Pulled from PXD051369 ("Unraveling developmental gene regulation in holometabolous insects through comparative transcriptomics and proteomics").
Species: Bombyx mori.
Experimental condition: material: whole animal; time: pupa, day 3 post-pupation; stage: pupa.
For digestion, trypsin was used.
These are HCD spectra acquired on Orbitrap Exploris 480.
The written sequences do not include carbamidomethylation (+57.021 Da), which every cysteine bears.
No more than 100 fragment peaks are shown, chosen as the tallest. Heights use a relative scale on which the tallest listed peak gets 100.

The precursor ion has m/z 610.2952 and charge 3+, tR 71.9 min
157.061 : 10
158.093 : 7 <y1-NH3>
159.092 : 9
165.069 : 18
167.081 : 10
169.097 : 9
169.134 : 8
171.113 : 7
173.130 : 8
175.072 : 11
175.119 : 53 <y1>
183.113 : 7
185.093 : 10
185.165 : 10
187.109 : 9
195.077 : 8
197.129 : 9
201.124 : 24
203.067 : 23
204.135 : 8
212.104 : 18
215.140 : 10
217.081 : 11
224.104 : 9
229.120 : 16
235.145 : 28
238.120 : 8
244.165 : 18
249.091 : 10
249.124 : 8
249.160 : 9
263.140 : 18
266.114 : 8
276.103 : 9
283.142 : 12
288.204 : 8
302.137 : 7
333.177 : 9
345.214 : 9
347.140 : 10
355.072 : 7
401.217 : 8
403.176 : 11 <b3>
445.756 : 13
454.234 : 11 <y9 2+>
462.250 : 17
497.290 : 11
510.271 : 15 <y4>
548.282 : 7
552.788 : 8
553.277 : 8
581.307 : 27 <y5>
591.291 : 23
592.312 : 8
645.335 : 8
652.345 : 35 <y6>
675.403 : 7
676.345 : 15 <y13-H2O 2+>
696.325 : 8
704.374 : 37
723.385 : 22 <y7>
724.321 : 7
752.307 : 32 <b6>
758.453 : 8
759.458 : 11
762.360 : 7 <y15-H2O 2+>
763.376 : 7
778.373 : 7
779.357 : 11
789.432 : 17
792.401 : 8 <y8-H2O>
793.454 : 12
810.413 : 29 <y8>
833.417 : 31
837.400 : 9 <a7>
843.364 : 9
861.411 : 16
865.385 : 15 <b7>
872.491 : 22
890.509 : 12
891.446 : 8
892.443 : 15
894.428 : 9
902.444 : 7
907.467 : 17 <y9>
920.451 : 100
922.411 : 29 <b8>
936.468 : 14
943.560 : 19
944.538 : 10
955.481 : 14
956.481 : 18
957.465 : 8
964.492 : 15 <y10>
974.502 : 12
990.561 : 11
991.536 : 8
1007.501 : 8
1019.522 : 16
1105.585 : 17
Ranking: {"MRN[+0.9840]GYELGPSAAASFTR": "95%"}
Modifications: deamidation on N3
Molecular formula: C78H121N23O26S
Theoretical neutral mass: 1827.8574 Da
Precursor error: +3.5 ppm
Bonds covered: 10 of 16
Source protein: Proteasome subunit beta (A0A8R2ALT7)
Taxon: Bombyx mori